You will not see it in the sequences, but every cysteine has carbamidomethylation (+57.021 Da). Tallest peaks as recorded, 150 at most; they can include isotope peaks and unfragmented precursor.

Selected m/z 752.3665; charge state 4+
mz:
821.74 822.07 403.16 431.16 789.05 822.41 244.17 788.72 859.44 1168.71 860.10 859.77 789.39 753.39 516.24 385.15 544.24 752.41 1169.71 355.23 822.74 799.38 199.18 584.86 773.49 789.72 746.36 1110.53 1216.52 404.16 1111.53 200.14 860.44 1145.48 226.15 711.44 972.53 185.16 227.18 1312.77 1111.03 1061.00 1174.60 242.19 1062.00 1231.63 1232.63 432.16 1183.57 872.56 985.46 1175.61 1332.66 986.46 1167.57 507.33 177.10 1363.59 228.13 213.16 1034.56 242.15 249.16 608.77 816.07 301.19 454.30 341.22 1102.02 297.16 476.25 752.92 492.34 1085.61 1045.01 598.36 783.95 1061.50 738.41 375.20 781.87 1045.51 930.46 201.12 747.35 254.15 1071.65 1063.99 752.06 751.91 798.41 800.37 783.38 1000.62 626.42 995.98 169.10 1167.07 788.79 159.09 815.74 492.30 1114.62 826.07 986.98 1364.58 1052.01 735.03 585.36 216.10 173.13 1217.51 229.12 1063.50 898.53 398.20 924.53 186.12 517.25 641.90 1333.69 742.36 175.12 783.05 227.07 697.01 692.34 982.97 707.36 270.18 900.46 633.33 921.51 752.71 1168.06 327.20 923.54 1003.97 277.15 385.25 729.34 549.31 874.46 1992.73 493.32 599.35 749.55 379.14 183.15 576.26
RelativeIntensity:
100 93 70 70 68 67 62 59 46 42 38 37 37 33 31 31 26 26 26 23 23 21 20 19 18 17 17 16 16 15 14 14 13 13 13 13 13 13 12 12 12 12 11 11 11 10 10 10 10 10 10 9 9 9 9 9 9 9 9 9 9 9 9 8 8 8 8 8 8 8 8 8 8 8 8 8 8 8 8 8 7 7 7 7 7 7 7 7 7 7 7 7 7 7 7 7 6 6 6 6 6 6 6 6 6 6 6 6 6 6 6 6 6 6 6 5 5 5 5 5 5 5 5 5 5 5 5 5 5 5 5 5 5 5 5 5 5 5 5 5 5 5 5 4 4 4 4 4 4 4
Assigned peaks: 244.17: y2 +PK, 375.20: y3 +M, 476.25: y4 +T, 742.36: y6 +HE, 799.38: y7 +G, 985.46: y8 +W, 1145.48: y9 +C, 1216.52: y10 +A, 608.77: y10(2+), 1363.59: y11 +F, 781.87: y13(2+) +AK, 788.72: y20(3+), 821.74: y21(3+) +V, 859.44: y22(3+) +I, 227.07: b2 +(-17.03)-QD, 431.16: b4 +GF, 544.24: b5 +I, 226.15: y2-H2O, 403.16: a4, 516.24: a5, 327.20: int(IVN), 379.14: int(FAC), 159.09: imm. W, 404.16: a4 M+1, 432.16: b4 M+1, 517.25: a5 M+1, 789.05: y20(3+) M+1, 789.39: y20(3+) M+2, 789.72: y20(3+) M+3, 800.37: y7 M+1, 822.07: y21(3+) M+1, 822.41: y21(3+) M+2, 822.74: y21(3+) M+3, 859.77: y22(3+) M+1, 860.10: y22(3+) M+2, 860.44: y22(3+) M+3, 986.46: y8 M+1, 1217.51: y10 M+1, 1364.58: y11 M+1
Ranking:
#1 (-17.03)-QDGFIVNMSSRILAKFACWGHETMPK, secure, 99%
PTMs: cyclisation to pyroglutamate on the N-terminus
Calculated monoisotopic mass: 3005.4350 Da
Explained intensity: 51%
Backbone bonds with an ion: 14 of 25
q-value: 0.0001
Source protein: V-type proton ATPase subunit H (VhaSFD, Q9V3J1)
Residues: 130-155
Stretches of unproven order: Q1-D2, G3-F4, N7-L13, A14-K15, H21-E22, P25-K26

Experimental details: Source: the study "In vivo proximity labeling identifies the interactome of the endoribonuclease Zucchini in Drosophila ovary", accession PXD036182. Species sampled: Drosophila melanogaster. The sample: material: ovary; genotype: transgenic Zucchini-TurboID; treatment: bait: Zucchini-TurboID; extract: streptavidin-enriched biotinylated peptides. enzyme=trypsin. The instrument in this experiment was Orbitrap Eclipse; ions were fragmented by HCD.